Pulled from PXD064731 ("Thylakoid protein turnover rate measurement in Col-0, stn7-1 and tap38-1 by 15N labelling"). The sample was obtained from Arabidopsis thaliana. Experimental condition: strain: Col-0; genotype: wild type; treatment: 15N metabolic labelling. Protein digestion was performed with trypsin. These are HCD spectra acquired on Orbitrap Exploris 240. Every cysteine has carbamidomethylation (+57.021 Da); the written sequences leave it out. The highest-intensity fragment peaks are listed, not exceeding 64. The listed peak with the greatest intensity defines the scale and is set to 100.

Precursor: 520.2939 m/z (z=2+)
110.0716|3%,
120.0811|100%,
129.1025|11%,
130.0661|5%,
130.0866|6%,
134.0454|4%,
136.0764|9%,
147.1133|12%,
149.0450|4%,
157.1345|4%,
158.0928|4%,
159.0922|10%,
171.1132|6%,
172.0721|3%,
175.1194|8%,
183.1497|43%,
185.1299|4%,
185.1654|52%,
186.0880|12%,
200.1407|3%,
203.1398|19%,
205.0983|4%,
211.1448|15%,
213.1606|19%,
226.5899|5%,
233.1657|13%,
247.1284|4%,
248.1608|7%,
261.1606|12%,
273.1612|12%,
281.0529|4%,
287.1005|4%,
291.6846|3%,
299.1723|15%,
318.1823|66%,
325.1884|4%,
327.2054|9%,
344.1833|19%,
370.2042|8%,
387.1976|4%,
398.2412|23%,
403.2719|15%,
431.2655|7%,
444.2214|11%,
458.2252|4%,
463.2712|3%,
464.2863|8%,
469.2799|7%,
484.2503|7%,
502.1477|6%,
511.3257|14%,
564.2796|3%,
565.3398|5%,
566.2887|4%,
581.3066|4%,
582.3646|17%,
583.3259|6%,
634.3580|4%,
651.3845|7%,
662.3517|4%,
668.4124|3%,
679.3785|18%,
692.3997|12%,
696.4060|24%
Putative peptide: VINALANPID (prob. 99%)
Chemical formula: C46H78N12O15; Intensity explained: 31%; Bonds covered: 8 of 9; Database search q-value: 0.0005; Protein match: ATP synthase subunit alpha, chloroplastic (atpA, P56757)
Annotation:
  134.0454 y1
  185.1654 a2
  213.1606 b2
  247.1284 y2
  299.1723 int. INA
  325.1884 int. NPI
  327.2054 b3
  344.1833 y3
  398.2412 b4
  458.2252 y4
  511.3257 b5
  565.3398 b6-17
  582.3646 b6
  668.4124 a7
  679.3785 b7-17
  696.4060 b7